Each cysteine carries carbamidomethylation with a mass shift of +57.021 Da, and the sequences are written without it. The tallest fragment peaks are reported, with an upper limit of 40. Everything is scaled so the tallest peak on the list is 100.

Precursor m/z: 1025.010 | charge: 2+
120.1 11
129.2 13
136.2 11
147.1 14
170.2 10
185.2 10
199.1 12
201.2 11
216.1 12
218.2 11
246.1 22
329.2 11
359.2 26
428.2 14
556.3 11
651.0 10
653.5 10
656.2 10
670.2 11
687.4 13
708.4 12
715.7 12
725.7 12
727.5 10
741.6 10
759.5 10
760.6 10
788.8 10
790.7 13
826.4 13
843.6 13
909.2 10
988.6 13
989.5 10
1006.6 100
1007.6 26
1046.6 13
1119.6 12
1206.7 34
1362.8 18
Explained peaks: 147.1 is y1 +K, 708.4 is y6, 1006.6 is y9 +PSN, 1119.6 is y10 +I, 1206.7 is y11 +S, 653.5 is y12++ +V, 1362.8 is y13 +G, 246.1 is b2 +NM, 359.2 is b3 +L, 687.4 is b6 +SQL, 843.6 is b8 +GV, 129.2 is y1-H2O, 988.6 is y9-H2O, 428.2 is b4-H2O, 556.3 is b5-H2O, 727.5 is b7-NH3, 826.4 is b8-NH3, 218.2 is a2, 1007.6 is y9 M+1
Top candidate: NMLSQLGVSIPSNTNMNTK
Confidence in the match: 0.99
Not ruled out: nothing close
PTMs: none | Elemental formula: C84H145N25O30S2 | Monoisotopic mass: 2048.0031 Da | Matched intensity: 63% | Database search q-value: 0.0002 | Observed mass: 2048.005 Da | Order not fixed by the main ion series: N1-M2, S4-L6, P11-N13, T14-T18

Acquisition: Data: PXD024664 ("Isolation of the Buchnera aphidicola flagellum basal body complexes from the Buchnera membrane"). The sample originates from Buchnera aphidicola str. APS (Acyrthosiphon pisum). Conditions of this sample: strain: APS (symbiont of Acyrthosiphon pisum); material: Buchnera cells isolated from pea aphids; host: Acyrthosiphon pisum line LSR1, 4th instar. The proteins underwent trypsin digestion. Instrument of acquisition: Orbitrap Fusion. Fragment m/z values are accurate only to about 0.5.